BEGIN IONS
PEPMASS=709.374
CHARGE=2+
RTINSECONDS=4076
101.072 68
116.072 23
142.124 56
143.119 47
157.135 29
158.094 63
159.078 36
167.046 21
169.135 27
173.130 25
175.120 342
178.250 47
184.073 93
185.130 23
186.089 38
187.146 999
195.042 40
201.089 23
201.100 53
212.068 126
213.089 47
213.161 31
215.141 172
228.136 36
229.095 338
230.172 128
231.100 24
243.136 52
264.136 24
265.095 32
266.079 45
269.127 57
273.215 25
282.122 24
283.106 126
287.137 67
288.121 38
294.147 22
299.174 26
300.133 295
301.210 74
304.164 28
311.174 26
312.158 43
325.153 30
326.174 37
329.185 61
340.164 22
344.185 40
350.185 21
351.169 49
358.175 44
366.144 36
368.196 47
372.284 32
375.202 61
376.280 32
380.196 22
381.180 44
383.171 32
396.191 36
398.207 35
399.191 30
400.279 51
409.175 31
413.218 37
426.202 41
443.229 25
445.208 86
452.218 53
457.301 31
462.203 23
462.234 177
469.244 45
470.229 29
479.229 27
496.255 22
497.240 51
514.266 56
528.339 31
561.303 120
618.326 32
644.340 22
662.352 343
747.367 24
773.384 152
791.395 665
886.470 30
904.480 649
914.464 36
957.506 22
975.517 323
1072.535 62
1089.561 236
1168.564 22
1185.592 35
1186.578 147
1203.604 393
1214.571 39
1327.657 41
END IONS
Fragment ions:
157.135 internal AI-CO
158.094 y1-NH3
159.078 internal SA
175.120 y1
185.130 internal AI
186.089 internal NA
187.146 a2
201.089 internal AE
201.100 internal NN-CO
213.089 internal ET-H2O
215.141 b2
228.136 internal IN
229.095 internal NN
231.100 internal ET
243.136 internal IE
287.137 y2-NH3
288.121 internal SAE
299.174 internal NAI
300.133 internal NNA
304.164 y2
311.174 b3-H2O
312.158 b3-NH3
326.174 internal IET-H2O
329.185 b3
344.185 internal IET
358.175 y3-NH3
375.202 y3
413.218 internal INNA
426.202 b4-NH3
443.229 b4
445.208 y4-NH3
462.234 y4
496.255 b5-H2O
497.240 b5-NH3
514.266 b5
561.303 y5
644.340 y6-H2O
662.352 y6
773.384 y7-H2O
791.395 y7
886.470 y8-H2O
904.480 y8
957.506 y9-H2O
975.517 y9
1072.535 y10-NH3
1089.561 y10
1185.592 y11-H2O
1186.578 y11-NH3
1203.604 y11
First choice: TINNAIETVSAER
Chance of being right: 0.99
Elemental formula: C58H100N18O23; Bonds covered: 11 of 12; Observed mass: 1416.733 Da

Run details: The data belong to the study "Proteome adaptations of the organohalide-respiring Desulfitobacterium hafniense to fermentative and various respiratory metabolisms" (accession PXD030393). The biological source of the sample is Desulfitobacterium hafniense DCB-2. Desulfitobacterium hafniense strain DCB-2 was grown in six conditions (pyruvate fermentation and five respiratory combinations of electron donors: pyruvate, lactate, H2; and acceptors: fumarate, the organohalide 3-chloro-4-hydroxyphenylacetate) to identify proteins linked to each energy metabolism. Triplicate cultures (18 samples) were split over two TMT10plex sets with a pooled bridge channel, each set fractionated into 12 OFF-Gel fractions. Sample details: strain: DCB-2; material: cells; extract: OFF-Gel peptide fraction; fraction: 01. The proteins had been digested by trypsin. Acquired on Orbitrap Fusion Lumos with HCD.